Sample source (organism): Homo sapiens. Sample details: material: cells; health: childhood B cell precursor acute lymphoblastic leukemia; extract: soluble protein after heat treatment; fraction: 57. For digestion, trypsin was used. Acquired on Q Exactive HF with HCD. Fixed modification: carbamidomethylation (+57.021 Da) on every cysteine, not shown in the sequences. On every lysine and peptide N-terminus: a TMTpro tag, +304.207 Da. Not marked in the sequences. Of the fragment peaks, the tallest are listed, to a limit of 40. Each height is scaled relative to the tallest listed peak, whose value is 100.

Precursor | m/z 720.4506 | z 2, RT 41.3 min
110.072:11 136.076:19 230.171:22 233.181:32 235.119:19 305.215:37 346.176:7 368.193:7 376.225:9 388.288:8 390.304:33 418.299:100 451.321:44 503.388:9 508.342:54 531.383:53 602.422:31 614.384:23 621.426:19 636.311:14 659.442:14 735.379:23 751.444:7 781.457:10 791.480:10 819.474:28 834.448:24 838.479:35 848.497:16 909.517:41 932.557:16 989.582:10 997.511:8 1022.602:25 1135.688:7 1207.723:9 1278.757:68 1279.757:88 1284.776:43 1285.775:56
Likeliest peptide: LIAGCIGK - almost certain, 99%
Mods: only the fixed ones | Elemental formula: C52[13C]14H116N12[15N]4O16S | Theoretical neutral mass: 1438.8827 Da | Share of listed intensity explained: 52% | Cleavages seen: 7 of 7 | Source protein: Exportin-5 (XPO5, Q9HAV4) | Protein positions: 1153-1160 | Measured neutral mass: 1438.887 Da
Peak assignments:
  305.215 whole tag
  390.304 a1+
  418.299 b1+
  451.321 y1+
  503.388 a2+
  508.342 y2+
  531.383 b2+
  602.422 b3+
  621.426 y3+
  659.442 b4+
  781.457 y4+
  791.480 a5+
  819.474 b5+
  838.479 y5+
  909.517 y6+
  932.557 b6+
  989.582 b7+
  1022.602 y7+